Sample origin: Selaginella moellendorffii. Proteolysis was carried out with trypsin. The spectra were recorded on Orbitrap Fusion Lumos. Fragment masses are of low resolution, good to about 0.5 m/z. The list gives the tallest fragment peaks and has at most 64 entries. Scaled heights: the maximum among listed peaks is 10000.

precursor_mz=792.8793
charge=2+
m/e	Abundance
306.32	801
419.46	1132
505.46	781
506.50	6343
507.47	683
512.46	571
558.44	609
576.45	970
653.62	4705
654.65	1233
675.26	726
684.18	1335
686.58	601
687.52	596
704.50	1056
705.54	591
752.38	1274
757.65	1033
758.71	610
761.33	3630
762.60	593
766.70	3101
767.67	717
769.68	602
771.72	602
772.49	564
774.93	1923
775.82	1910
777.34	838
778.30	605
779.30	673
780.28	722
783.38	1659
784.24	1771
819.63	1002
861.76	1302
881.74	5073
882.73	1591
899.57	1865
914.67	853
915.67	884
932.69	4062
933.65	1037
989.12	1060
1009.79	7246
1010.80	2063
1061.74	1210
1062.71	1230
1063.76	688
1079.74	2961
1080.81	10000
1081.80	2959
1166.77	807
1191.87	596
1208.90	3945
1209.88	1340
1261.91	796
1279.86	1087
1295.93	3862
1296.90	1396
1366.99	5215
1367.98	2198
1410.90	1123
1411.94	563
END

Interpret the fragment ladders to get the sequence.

Taking the precursor at m/z 792.8793 with its charge of 2+, we get a neutral mass of 1583.744 Da.

From the C-terminus, the y series, with water plus one proton (19.018) as its origin:
y2 306.32: +287.30 = a gap, perhaps M + R, or T + W
y3 419.46: +113.14 = L/I
y4 506.50: +87.04 = S
y5 653.62: +147.12 = F
y6 766.70: +113.08 = L/I
y7 881.74: +115.04 = D
y8 1009.79: +128.05 = K/Q
y9 1080.81: +71.02 = A
y10 1208.90: +128.09 = K/Q
y11 1295.93: +87.03 = S
y12 1366.99: +71.06 = A
Last y -> MH+ (whole peptide): 217.76 = a gap, perhaps A + F, or A + M(+15.99), or C + D, or M + S

b-ion ladder, read starting at the N-terminus, from a single proton (1.007):
b? 505.46: +504.45 = a stretch that the mass alone does not identify
b? 576.45: +70.99 = A
b? 704.50: +128.05 = K/Q
b? 819.63: +115.13 = D
b? 932.69: +113.06 = L/I
b? 1079.74: +147.05 = F
b? 1166.77: +87.03 = S
b? 1279.86: +113.09 = L/I
b? 1410.90: +131.04 = M
The whole peptide (MH+ - H2O) lies 155.84 above the last b ion, matching R

These singly charged ions give only part of the sequence: {217.76}AS(K/Q)A(K/Q)DLFSLMR. L stands for leucine or isoleucine, which have the same mass.

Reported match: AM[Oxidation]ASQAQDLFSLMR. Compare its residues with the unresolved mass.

217.76 = AM[Oxidation] (calculated 218.073)
Peptide mass: 1583.744 Da (calculated).

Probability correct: 99%
Peak assignments: 306.32 (y2), 419.46 (y3), 505.46 (b5), 506.50 (y4), 507.47 (y4 isotope), 558.44 (b6-H2O), 576.45 (b6), 653.62 (y5), 654.65 (y5 isotope), 675.26 (y12-H2O 2+), 684.18 (y12 2+), 686.58 (b7-H2O), 704.50 (b7), 705.54 (b7 isotope), 757.65 (y13 2+), 766.70 (y6), 767.67 (y6 isotope), 784.24 (parent-H2O 2+), 819.63 (b8), 881.74 (y7), 882.73 (y7 isotope), 914.67 (b9-H2O), 915.67 (b9-NH3), 932.69 (b9), 933.65 (b9 isotope), 1009.79 (y8), 1010.80 (y8 isotope), 1061.74 (b10-H2O), 1062.71 (b10-NH3), 1079.74 (b10), 1080.81 (y9), 1081.80 (y9 isotope), 1166.77 (b11), 1191.87 (y10-NH3), 1208.90 (y10), 1209.88 (y10 isotope), 1261.91 (b12-H2O), 1279.86 (b12), 1295.93 (y11), 1296.90 (y11 isotope), 1366.99 (y12), 1367.98 (y12 isotope), 1410.90 (b13), 1411.94 (b13 isotope)